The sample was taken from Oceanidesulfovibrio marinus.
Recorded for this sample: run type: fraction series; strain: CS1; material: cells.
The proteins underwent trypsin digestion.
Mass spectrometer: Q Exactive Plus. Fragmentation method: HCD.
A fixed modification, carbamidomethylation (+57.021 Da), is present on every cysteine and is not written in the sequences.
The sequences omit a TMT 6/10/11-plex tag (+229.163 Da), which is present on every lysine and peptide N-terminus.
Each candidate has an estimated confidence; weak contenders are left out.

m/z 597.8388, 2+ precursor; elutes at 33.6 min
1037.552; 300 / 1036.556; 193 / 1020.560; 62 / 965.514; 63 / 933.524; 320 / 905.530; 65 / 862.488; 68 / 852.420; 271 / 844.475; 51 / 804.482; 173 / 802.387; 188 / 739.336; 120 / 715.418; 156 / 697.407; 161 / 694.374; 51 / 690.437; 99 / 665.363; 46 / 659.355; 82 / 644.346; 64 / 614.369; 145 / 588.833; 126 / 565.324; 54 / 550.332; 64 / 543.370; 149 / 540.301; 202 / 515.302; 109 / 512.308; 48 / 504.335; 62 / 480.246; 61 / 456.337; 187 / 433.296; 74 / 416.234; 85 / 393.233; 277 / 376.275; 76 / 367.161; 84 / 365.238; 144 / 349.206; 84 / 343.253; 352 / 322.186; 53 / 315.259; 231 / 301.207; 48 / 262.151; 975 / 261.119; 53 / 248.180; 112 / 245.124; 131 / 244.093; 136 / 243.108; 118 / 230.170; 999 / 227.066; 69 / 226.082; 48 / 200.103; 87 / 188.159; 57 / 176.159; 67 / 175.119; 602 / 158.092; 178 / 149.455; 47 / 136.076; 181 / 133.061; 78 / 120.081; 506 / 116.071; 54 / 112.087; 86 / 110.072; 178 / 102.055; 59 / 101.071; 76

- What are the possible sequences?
    IISFNESR, probability 99%

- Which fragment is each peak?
  102.055 immonium E, 112.087 immonium R-NH3, 120.081 immonium F, 158.092 y1-NH3, 175.119 y1, 226.082 internal-NE-H2O, 230.170 intact tag, 244.093 internal-NE, 245.124 y2-NH3, 262.151 y2, 315.259 a1, 343.253 b1, 456.337 b2, 543.370 b3, 588.833 precursor-H2O++, 690.437 b4, 739.336 y6, 804.482 b5, 852.420 y7, 905.530 a6, 933.524 b6, 1020.560 b7

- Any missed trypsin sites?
  No missed sites.

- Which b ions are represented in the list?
  b1, b2, b3, b4, b5, b6 and b7.